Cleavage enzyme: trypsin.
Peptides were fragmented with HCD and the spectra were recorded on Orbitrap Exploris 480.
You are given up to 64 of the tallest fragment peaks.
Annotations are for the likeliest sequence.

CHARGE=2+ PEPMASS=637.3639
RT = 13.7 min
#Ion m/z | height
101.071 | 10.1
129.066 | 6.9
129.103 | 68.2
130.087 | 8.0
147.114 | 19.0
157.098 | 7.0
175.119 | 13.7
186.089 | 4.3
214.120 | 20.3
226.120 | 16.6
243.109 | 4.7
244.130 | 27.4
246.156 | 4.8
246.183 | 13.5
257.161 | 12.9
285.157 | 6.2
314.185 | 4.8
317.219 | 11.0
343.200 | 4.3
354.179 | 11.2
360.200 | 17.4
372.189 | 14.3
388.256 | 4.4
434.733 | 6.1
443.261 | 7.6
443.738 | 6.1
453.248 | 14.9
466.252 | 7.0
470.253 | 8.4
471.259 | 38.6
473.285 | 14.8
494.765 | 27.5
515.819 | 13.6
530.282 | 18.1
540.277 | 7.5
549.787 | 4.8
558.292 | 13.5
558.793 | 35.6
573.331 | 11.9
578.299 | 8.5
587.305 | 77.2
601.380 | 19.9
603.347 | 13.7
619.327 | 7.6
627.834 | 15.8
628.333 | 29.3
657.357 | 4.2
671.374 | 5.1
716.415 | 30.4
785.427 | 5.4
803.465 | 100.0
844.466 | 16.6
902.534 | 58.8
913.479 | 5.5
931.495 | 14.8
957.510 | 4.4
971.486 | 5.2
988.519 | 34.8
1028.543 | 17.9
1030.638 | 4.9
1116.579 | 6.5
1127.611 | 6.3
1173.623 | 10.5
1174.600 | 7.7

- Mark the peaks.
  - y8, 803.47
- y1-H2O, 129.10
- y9, 902.53
- b5, 471.26
- int. DK, 244.13
- y1, 147.11
- b11, 1028.54
- b5-H2O, 453.25
- b4, 372.19
- y6, 603.35
- y10 2+, 515.82
- y2, 246.18
- b6, 558.29
- y11 2+, 573.33
- b4-H2O, 354.18
- y3, 317.22
- a2, 101.07
- b10-H2O 2+, 470.25
- y1-NH3, 130.09
- y9-NH3 2+, 443.26
- b6-H2O, 540.28
- b2, 129.07
- b12, 1127.61
- b9 2+, 443.74
- b9-H2O 2+, 434.73
- b8, 785.43
- b7, 671.37
- y10, 1030.64
- y4, 388.26
- b10, 957.51
- int. DKV, 343.20

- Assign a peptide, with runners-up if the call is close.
  GADKVSINTAAVK - almost certain, 99%

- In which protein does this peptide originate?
  Imidazole glycerol phosphate synthase subunit HisF (hisF, A0A6N7IWF7, Desulfofundulus thermobenzoicus), residues 96 to 108 (shared; other genes: 1).

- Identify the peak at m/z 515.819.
  The annotation at m/z 515.819 is y10 2+, which stands for the last 10 residues (KVSINTAAVK), charge 2+.

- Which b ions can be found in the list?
  b2, b4, b5, b6, b7, b8, b9, b10, b11 and b12.